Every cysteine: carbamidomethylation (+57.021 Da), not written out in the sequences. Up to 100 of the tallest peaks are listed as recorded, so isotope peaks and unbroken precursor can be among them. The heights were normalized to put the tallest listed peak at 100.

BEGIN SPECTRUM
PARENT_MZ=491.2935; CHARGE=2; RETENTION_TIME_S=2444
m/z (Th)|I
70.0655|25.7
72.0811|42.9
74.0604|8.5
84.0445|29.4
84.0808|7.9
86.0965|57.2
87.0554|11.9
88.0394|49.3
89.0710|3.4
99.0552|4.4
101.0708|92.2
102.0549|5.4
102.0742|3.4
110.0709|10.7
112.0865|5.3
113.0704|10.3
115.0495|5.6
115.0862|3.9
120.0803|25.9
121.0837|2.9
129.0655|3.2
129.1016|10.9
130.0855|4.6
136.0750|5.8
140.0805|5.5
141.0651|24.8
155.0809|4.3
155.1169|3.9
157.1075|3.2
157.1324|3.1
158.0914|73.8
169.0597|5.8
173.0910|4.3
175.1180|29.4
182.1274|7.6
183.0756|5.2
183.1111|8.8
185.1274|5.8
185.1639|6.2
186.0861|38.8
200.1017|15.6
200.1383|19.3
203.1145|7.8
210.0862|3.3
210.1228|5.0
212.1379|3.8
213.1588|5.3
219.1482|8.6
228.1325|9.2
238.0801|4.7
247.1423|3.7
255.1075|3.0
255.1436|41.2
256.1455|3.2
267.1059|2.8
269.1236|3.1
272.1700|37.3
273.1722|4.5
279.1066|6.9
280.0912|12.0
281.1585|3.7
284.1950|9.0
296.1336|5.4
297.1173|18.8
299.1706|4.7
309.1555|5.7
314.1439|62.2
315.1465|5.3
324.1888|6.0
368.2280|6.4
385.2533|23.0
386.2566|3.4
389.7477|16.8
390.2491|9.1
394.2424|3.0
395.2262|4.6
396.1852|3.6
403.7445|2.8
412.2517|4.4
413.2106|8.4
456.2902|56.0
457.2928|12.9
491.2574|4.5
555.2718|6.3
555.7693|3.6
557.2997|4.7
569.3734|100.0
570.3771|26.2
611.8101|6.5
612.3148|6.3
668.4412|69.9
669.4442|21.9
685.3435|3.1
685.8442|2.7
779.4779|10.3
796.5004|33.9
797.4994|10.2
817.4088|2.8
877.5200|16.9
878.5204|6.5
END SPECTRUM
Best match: NAQVLALPR
P(correct): 0.99
Mods: none | Precursor mass error: -4.3 ppm | Backbone bonds with an ion: 7 of 8 | Order not fixed by the main ion series: N1-A2
Assigned peaks: 70.0655 imm. P, 72.0811 imm. V, 84.0445 imm. Q-NH3, 86.0965 imm. L/I, 87.0554 a(1), 101.0708 imm. Q, 102.0742 imm. Q isotope, 112.0865 imm. R-NH3, 157.1075 y(1)-H2O, 157.1324 int LA-CO, 158.0914 a(2), 169.0597 b(2)-NH3, 175.1180 y(1), 185.1274 int LA, 185.1639 int VL-CO, 186.0861 b(2), 200.1017 int AQ, 200.1383 int QV-CO, 213.1588 int VL, 228.1325 int QV, 255.1436 y(2)-NH3, 256.1455 y(2)-NH3 isotope, 272.1700 y(2), 273.1722 y(2) isotope, 284.1950 int VLA, 296.1336 b(3)-H2O, 297.1173 b(3)-NH3, 299.1706 int AQV, 314.1439 b(3), 315.1465 b(3) isotope, 368.2280 y(3)-NH3, 385.2533 y(3), 386.2566 y(3) isotope, 396.1852 b(4)-NH3, 412.2517 int AQVL, 413.2106 b(4), 456.2902 y(4), 457.2928 y(4) isotope, 569.3734 y(5), 570.3771 y(5) isotope, 668.4412 y(6), 669.4442 y(6) isotope, 779.4779 y(7)-NH3, 796.5004 y(7), 797.4994 y(7) isotope

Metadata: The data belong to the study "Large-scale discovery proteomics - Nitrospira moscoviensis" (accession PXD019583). The sample is from Nitrospira moscoviensis. Conditions of this sample: run type: fraction series; strain: M-1; genome: NZ_CP011801.1; material: cells; medium: NOB mineral salts medium with nitrite; setting: membrane bioreactor, steady state; extract: soluble protein fraction, high pH reversed-phase fractionated; fraction: high pH fraction 4. Digestion was done with trypsin. Data acquired on Q Exactive.